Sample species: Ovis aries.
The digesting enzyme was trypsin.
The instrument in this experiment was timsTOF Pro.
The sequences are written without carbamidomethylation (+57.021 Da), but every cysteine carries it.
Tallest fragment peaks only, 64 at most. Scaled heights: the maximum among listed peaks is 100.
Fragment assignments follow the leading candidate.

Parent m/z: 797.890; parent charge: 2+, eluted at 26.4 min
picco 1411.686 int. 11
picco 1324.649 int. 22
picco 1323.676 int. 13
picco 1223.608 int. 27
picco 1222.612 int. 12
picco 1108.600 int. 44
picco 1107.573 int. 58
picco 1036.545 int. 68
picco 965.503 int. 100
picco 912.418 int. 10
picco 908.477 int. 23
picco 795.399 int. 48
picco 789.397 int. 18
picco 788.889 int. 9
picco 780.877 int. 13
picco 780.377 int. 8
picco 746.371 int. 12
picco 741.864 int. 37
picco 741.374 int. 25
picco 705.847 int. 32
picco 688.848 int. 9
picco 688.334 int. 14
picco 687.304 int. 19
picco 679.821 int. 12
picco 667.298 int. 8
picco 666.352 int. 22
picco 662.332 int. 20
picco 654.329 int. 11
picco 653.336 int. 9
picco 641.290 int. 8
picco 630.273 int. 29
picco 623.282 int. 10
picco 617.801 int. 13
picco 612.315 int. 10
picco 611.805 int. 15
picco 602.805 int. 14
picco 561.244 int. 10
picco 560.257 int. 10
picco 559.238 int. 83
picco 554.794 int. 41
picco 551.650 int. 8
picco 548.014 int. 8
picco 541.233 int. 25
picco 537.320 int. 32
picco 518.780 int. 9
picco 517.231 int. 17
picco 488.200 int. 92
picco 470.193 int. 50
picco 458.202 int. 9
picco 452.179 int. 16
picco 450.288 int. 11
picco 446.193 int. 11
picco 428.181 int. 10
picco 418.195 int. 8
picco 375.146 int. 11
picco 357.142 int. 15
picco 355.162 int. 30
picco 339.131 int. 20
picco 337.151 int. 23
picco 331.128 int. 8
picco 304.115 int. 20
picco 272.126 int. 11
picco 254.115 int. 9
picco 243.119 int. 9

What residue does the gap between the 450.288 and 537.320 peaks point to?
With a residue mass of 87.032, serine (S) matches the gap of 87.032.

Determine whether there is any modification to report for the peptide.
Yes, this peptide has acetylation on the N-terminus.

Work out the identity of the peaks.
965.50: y8, 488.20: b5, 559.24: b6, 1036.55: y9, 1107.57: y10, 470.19: b5-H2O, 795.40: y6, 705.85: y13++, 537.32: y4, 355.16: b4-H2O, 630.27: b7, 541.23: b6-H2O, 741.37: y14++, 908.48: y7, 666.35: y5, 304.12: internal STD, 662.33: y12++, 687.30: b8, 611.81: y11++, 602.81: y11-H2O++, 1323.68: y12, 1222.61: y11, 272.13: b3, 450.29: y3, 254.12: b3-H2O, 653.34: y12-H2O++, 788.89: parent-H2O++, 518.78: y9++

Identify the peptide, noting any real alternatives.
- [+42.0106]-AASTDAAGLEESFRK (confident)